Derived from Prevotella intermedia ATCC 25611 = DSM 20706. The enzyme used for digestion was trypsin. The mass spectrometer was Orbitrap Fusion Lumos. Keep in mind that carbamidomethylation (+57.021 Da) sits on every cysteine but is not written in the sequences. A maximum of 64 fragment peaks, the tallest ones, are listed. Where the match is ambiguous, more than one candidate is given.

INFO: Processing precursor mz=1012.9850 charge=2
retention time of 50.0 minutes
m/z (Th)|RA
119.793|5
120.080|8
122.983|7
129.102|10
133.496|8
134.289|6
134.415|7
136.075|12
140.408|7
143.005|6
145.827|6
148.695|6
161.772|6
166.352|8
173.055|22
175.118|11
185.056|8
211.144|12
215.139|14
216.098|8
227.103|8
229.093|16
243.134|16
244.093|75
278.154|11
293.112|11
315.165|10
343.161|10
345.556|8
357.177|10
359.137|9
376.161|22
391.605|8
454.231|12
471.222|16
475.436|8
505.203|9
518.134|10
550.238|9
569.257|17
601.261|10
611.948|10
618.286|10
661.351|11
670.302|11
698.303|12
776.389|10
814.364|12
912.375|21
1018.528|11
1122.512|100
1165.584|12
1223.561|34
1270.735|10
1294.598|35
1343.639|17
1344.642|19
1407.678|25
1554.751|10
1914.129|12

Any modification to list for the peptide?
No reportable modification.

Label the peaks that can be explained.
y2 (278.154); y7 (912.375); y9 (1122.512); y10 (1223.561); y11 (1294.598); y12 (1407.678); y13 (1554.751); b2 (243.134); b3 (357.177); b4 (471.222); b5 (618.286); y1-18 (129.102); b5-17 (601.261); a2 (215.139); NNF internal (376.161); PINE internal (454.231); ENNF internal (505.203); PINED internal (569.257); PINEDE internal (698.303); imm F (120.080)

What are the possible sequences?
LENNFLATPINEDEFMK
Confidence: almost certain, 99%

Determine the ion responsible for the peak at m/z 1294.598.
For m/z 1294.598, the assignment is y11: the last 11 residues (ATPINEDEFMK), charge 1+.